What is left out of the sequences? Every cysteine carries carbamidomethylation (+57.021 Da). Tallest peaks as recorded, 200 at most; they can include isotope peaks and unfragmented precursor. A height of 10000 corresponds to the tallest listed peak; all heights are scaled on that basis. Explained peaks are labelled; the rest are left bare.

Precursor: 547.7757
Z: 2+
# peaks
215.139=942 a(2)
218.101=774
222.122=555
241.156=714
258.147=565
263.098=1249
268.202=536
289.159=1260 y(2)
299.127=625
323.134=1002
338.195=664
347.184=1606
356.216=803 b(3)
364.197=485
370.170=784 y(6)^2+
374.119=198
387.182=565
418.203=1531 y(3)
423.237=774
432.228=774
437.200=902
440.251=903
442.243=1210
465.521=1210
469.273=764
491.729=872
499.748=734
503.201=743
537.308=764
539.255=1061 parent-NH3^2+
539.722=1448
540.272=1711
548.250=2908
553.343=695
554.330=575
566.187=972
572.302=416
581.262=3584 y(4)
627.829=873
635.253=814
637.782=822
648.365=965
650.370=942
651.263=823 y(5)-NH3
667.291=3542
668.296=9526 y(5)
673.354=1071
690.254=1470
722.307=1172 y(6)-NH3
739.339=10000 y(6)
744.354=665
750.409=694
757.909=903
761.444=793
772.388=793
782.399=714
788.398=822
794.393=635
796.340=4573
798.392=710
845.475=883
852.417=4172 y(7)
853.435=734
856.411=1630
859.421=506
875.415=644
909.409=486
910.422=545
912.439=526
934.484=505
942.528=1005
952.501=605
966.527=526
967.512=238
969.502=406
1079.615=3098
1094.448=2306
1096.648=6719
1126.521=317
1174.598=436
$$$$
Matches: {"ELLASYENR": "99%"}
Modifications: none; Calculated monoisotopic mass: 1093.5404 Da; Precursor error: -3.2 ppm; Intensity explained: 33%; Bond coverage: 6 of 8; Source protein: Periplakin (Ppl, Q9R269); Position in protein: 624-632; Species: Mus musculus; Order taken from the database: E1-L2, N8-R9

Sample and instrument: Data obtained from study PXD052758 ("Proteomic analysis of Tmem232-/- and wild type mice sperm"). Sampled organism(s): Mus musculus. Experimental condition: material: sperm from caudal epididymis; time: 8 weeks old; multiplexed genotypes: Tmem232 knockout and wild type. Proteolytic enzyme: trypsin. Instrument = timsTOF Pro. The software merged each recognised isotope cluster into one peak at charge 1.